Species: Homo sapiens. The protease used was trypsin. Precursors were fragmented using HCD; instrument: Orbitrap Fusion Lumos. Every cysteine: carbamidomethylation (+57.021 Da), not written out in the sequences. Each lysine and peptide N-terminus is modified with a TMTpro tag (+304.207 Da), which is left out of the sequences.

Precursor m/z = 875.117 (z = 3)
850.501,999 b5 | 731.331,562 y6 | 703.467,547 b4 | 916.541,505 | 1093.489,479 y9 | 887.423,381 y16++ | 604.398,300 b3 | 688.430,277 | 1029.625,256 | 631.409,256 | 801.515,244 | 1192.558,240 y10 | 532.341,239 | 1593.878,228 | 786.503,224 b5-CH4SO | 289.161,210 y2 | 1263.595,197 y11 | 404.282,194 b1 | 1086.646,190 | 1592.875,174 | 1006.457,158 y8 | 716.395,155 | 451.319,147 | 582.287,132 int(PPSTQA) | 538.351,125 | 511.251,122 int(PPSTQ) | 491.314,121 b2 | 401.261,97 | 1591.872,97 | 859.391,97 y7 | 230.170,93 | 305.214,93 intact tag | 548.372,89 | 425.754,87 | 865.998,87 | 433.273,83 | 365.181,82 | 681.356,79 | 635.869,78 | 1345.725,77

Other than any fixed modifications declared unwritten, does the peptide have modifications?
Yes, oxidation on M5.

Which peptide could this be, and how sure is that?
* VSLVM[+15.9949]PPSTQAVSFQPETDNR (confidence 99%)

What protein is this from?
Codanin-1 (CDAN1, Q8IWY9), residues 420 to 440.